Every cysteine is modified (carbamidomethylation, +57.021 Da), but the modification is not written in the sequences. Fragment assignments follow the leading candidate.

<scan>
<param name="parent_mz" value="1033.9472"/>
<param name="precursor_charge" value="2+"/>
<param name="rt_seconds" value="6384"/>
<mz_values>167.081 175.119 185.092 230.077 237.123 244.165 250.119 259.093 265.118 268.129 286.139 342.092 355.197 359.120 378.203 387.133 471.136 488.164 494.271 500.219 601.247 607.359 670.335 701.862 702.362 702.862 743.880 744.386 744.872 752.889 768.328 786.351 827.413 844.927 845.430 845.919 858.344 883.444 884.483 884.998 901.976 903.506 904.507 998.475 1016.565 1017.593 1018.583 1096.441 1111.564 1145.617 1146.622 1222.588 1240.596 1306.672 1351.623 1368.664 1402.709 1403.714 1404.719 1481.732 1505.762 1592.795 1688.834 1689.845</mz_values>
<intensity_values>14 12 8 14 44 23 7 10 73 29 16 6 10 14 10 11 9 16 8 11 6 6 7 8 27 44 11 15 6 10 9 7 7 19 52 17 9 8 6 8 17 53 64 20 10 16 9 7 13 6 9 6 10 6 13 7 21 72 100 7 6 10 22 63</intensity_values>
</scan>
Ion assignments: {"244.165": "y2 +PK", "768.328": "y6", "1096.441": "y9 +DNV", "230.077": "b2 +DN", "359.120": "b3 +E", "488.164": "b4 +E", "601.247": "b5 +L", "858.344": "b7 +QE", "355.197": "y3-H2O", "670.335": "y6-H3PO4", "883.444": "y8-H3PO4", "998.475": "y9-H3PO4", "1111.564": "y10-H3PO4", "1240.596": "y11-H3PO4", "1368.664": "y12-H3PO4", "1481.732": "y13-H3PO4", "342.092": "b3-NH3", "471.136": "b4-NH3"}
Best hit: DNEELQEIDNVS[Phospho]LDEPK
How sure: 80%

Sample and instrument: The sample was digested using trypsin. Ions fragmented via HCD.